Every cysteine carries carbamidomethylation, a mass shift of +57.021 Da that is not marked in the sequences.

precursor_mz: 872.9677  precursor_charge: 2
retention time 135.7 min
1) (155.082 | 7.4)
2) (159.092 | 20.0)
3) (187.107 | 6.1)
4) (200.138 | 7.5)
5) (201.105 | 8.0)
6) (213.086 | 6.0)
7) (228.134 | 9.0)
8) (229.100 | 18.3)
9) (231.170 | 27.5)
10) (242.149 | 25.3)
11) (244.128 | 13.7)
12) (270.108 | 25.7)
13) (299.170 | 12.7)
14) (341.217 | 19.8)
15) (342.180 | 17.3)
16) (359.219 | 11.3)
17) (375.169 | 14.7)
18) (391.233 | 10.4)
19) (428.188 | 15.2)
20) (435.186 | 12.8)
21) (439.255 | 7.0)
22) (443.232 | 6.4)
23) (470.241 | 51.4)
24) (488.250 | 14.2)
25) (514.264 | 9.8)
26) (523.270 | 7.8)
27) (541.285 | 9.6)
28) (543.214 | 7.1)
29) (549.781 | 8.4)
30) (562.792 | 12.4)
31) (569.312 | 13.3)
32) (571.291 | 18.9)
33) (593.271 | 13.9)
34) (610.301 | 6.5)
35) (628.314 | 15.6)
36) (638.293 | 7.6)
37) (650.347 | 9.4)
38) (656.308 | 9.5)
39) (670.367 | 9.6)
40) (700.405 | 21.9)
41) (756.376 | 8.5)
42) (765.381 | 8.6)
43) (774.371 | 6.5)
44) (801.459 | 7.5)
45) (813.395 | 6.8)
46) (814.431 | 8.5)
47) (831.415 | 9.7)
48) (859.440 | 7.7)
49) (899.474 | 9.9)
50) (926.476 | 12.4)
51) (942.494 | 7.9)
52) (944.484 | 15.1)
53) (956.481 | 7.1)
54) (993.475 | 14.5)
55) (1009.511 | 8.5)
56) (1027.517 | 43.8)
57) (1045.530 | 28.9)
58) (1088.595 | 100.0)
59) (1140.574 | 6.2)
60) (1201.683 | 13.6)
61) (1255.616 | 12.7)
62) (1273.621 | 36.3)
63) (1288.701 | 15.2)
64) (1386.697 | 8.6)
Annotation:
187.107  b2
231.170  y2
242.149  internal IAG
244.128  b3
299.170  internal IAGG
341.217  y3-H2O
375.169  b4
443.232  internal ITPM
470.241  b5-H2O
488.250  b5
541.285  b6-H2O
569.312  internal PMLQV
700.405  y6
756.376  b9-H2O
774.371  b9
801.459  y7
813.395  b10-H2O
926.476  b11-H2O
944.484  b11
1027.517  b12-H2O
1045.530  b12
1255.616  b14-H2O
1273.621  b14
1386.697  b15
Shortlist:
1) SVGMIAGGTGITPMLQVI, high
Mods: none | Formula: C76H133N19O23S2 | Matched intensity: 44% | Bonds covered: 10 of 17 | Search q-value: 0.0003 | Termini: one end was not made by the enzyme | Order taken from the database: S1-V2, A6-T9, G10-I11, P13-M14, V17-I18

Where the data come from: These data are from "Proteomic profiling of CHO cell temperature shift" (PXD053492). The biological material was derived from Cricetulus griseus. Recorded for this sample: strain: CHO-K1 (monoclonal antibody producing); material: cells; medium: SFM-II; treatment: temperature shift to 31 °C. Digestion protease: trypsin. The peptide ions were fragmented by HCD; the mass spectrometer was Orbitrap Eclipse.